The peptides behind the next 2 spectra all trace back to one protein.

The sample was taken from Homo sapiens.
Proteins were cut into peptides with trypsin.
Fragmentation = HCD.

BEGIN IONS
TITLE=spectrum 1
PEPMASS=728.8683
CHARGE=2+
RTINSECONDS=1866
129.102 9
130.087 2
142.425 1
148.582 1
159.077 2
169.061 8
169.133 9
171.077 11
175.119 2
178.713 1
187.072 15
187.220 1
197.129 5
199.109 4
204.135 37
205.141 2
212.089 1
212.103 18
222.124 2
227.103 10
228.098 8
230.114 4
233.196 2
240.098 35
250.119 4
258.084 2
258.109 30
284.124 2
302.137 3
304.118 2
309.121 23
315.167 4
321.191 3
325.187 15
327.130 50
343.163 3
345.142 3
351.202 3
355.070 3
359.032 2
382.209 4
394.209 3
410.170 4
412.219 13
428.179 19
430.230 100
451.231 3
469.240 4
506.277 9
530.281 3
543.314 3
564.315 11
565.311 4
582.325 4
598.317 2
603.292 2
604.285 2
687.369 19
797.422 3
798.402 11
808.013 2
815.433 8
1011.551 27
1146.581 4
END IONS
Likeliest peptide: (ac)-GSASTPVQGSIPEGK - high
Ions assigned: y1-H2O = 129.102, y1-NH3 = 130.087, a2 = 159.077, b2-H2O = 169.061, internal-PV-CO = 169.133, b2 = 187.072, internal-PV = 197.129, internal-TP = 199.109, y2 = 204.135, internal-PE = 227.103, a3 = 230.114, b3-H2O = 240.098, b3 = 258.109, internal-PEG = 284.124, y3-H2O = 315.167, internal-PVQ = 325.187, b4-H2O = 327.130, b4 = 345.142, internal-PVQG = 382.209, y4-H2O = 412.219, b5-H2O = 428.179, y4 = 430.230, internal-PVQGS = 469.240, y10^2 = 506.277, y5 = 543.314, internal-PVQGSI = 582.325, y7 = 687.369, y8-H2O = 797.422, y8-NH3 = 798.402, y8 = 815.433, y10 = 1011.551

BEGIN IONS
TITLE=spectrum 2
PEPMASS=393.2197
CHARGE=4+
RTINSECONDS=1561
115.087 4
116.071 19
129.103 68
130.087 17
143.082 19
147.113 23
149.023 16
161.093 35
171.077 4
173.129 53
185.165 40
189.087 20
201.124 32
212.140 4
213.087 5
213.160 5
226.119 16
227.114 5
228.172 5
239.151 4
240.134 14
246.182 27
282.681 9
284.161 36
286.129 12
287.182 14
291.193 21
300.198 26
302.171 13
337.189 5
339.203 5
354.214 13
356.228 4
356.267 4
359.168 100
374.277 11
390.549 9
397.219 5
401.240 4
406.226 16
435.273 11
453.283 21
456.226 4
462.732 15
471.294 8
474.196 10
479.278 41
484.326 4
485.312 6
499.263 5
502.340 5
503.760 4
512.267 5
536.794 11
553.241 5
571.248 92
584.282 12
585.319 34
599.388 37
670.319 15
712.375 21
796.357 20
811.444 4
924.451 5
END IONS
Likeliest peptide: TSLVPDSRDPQKVK - high
Ions assigned: y1-H2O = 129.103, y1-NH3 = 130.087, y1 = 147.113, a2 = 161.093, b2-H2O = 171.077, b2 = 189.087, y2-H2O = 228.172, y2 = 246.182, b3-H2O = 284.161, y5^2 = 300.198, b3 = 302.171, internal-PQK = 354.214, internal-QKV = 356.228, y3-H2O = 356.267, internal-DSR = 359.168, y3 = 374.277, y10^3 = 390.549, b4 = 401.240, internal-PQKV = 453.283, internal-DSRD = 474.196, y8^2 = 479.278, y4-H2O = 484.326, y4-NH3 = 485.312, y4 = 502.340, y9^2 = 536.794, internal-PDSRD = 571.248, y10^2 = 585.319, y5 = 599.388, b13^2 = 712.375

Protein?
Arf-GAP domain and FG repeat-containing protein 2 (AGFG2, O95081).

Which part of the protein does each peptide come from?
TSLVPDSRDPQKVK (119-132), GSASTPVQGSIPEGK (159-173).

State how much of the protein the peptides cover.
29 of its 481 residues (6%).